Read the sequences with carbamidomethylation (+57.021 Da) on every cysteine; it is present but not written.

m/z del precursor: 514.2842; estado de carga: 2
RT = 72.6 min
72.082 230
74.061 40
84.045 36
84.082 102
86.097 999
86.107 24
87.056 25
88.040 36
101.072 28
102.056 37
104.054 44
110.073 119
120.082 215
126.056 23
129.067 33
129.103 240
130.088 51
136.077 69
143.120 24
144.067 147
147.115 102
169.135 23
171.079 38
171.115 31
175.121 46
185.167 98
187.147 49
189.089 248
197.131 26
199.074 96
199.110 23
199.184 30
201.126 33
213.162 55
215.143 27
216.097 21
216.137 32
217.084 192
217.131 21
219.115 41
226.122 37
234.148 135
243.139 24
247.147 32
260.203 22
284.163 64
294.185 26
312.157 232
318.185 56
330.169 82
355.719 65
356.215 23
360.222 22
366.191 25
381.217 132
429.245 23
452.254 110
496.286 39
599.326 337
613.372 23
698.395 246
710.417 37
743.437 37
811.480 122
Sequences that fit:
  DTLVFAFSK: 0.99
Formula: C49H74N10O14
Error: +14.8 ppm
Matched intensity: 77%
Backbone bonds with an ion: 7 of 8
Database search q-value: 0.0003
From protein: Transportin-1 (TNPO1, Q92973)
Protein positions: 532-540
Specificity: one end was not made by the enzyme
Residues the ladder does not order: D1-T2
Fragment annotation: [(72.082, "imm V"), (74.061, "imm T"), (84.082, "imm K-17"), (86.097, "imm L/I"), (88.040, "a1"), (120.082, "imm F"), (129.103, "y1-18"), (130.088, "y1-17"), (147.115, "y1"), (185.167, "internal-LV-28"), (187.147, "internal-TL-28"), (189.089, "a2"), (197.131, "internal-TL-18"), (199.074, "b2-18"), (213.162, "internal-LV"), (215.143, "internal-TL"), (216.137, "y2-18"), (217.084, "b2"), (219.115, "internal-FA"), (234.148, "y2"), (247.147, "internal-VF"), (312.157, "b3-18"), (318.185, "internal-VFA"), (330.169, "b3"), (381.217, "y3"), (429.245, "b4"), (452.254, "y4"), (599.326, "y5"), (698.395, "y6"), (811.480, "y7")]

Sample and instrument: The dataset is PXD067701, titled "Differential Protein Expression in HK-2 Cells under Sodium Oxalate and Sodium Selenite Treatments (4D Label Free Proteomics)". The sample analysed here came from Homo sapiens. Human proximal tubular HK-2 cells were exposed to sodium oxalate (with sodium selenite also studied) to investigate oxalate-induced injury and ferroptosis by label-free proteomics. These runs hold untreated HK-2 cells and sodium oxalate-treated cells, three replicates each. Recorded for this sample: strain: HK-2; material: cells. Proteins were proteolysed with trypsin. For these measurements the instrument was Q Exactive and fragmentation was done by HCD.